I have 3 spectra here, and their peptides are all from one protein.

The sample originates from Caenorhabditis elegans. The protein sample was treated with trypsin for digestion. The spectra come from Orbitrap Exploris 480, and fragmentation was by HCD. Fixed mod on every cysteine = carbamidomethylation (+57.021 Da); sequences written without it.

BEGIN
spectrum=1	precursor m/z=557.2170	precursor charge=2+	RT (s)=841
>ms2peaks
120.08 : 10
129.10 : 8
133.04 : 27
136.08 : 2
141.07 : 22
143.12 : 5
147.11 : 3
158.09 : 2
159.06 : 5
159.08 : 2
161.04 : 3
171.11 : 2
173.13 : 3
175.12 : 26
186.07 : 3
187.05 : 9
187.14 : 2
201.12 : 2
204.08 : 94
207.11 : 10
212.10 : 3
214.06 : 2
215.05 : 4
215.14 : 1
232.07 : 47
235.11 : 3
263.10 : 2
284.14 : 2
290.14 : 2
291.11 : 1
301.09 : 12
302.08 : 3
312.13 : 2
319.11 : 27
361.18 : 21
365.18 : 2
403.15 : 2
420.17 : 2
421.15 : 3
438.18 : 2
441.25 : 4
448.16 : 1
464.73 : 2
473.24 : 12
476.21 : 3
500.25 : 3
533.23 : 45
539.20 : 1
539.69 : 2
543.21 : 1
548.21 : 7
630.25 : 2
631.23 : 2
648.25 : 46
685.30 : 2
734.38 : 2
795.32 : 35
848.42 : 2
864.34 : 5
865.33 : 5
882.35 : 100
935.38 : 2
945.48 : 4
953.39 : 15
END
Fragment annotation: 175.12 y1 +R | 290.14 y2 +D | 361.18 y3 +A | 476.21 y4 +D | 533.23 y5 +G | 648.25 y6 +D | 795.32 y7 +F | 882.35 y8 +S | 953.39 y9 +A | 232.07 b2 +CA | 319.11 b3 +S | 158.09 y1-NH3 | 630.25 y6-H2O | 631.23 y6-NH3 | 864.34 y8-H2O | 865.33 y8-NH3 | 935.38 y9-H2O | 214.06 b2-H2O | 301.09 b3-H2O | 448.16 b4-H2O | 133.04 a1 | 204.08 a2 | 291.11 a3 | 548.21 p-H2O^2 | 141.07 internal AS-H2O | 159.08 internal AS | 207.11 internal SF-CO | 235.11 internal SF | 263.10 internal FD | 120.08 F immonium
What it could be:
#1 CASFDGDADR (0.99)

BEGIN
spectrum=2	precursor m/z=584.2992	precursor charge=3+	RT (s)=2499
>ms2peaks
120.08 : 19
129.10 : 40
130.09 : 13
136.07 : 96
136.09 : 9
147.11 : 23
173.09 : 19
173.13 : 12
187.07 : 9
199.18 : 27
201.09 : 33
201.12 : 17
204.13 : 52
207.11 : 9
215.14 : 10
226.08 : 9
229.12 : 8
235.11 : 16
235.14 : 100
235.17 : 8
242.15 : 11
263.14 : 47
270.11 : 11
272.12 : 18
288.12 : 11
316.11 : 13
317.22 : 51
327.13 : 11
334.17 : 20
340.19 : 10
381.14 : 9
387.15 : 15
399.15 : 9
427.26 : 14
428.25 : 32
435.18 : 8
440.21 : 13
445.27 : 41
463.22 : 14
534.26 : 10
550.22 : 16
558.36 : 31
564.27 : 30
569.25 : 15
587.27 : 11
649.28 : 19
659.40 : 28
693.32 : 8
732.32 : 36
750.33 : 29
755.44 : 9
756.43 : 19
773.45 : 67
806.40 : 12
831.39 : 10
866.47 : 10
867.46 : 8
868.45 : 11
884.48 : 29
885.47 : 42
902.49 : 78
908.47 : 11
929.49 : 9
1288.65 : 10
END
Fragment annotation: 147.11 y1 +K | 204.13 y2 +G | 317.22 y3 +L | 445.27 y4 +Q | 558.36 y5 +L | 659.40 y6 +T | 773.45 y7 +N | 902.49 y8 +E | 263.14 b2 +VY | 334.17 b3 +A | 463.22 b4 +E | 534.26 b5 +A | 649.28 b6 +D | 750.33 b7 +T | 129.10 y1-H2O | 130.09 y1-NH3 | 427.26 y4-H2O | 428.25 y4-NH3 | 755.44 y7-H2O | 756.43 y7-NH3 | 884.48 y8-H2O | 885.47 y8-NH3 | 732.32 b7-H2O | 831.39 b8-H2O | 235.14 a2 | 173.09 internal AE-CO | 173.13 internal TV-CO | 187.07 internal AD | 201.09 internal AE | 201.12 internal TV | 207.11 internal YA-CO | 215.14 internal TL | 229.12 internal VE | 235.11 internal YA | 242.15 internal LQ | 270.11 internal ADT-H2O | 272.12 internal AEA | 288.12 internal ADT | 316.11 internal EAD | 387.15 internal AEAD | 136.07 Y immonium
What it could be:
#1 VYAEADTVENTLQLGK (0.99)

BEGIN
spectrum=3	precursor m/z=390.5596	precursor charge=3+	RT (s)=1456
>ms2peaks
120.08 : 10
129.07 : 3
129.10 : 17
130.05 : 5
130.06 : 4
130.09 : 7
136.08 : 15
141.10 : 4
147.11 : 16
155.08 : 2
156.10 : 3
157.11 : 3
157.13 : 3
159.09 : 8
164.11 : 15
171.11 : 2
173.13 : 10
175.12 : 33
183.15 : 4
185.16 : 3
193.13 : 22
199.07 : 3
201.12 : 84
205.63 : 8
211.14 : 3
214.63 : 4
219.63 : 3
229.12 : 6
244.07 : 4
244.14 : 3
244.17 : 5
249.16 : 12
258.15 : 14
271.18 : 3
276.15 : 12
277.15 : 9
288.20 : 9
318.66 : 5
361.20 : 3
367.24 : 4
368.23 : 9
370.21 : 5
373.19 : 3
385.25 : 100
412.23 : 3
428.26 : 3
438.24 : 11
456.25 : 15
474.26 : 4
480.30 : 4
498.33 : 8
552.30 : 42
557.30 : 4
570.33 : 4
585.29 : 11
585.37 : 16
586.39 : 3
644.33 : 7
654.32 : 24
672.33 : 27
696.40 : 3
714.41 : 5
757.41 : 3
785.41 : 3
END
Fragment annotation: 175.12 y1 +R | 288.20 y2 +L | 385.25 y3 +P | 193.13 y3^2 | 498.33 y4 +L | 585.37 y5 +S | 714.41 y6 +E | 258.15 b2 +RT | 456.25 b4 +PT | 585.29 b5 +E | 672.33 b6 +S | 785.41 b7 +L | 157.11 y1-H2O | 271.18 y2-NH3 | 367.24 y3-H2O | 368.23 y3-NH3 | 696.40 y6-H2O | 438.24 b4-H2O | 219.63 b4-H2O^2 | 654.32 b6-H2O | 428.26 a4 | 557.30 a5 | 644.33 a6 | 173.13 internal SL-CO | 183.15 internal LP-CO | 201.12 internal SL | 211.14 internal LP
What it could be:
#1 RTPTESLPLR (0.99)

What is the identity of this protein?
Phosphoacetylglucosamine mutase (pgm-3, Q19680).

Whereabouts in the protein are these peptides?
CASFDGDADR (282-291), RTPTESLPLR (409-418), VYAEADTVENTLQLGK (522-537).

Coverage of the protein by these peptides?
The peptides include 36 of the 550 residues of the protein (7%).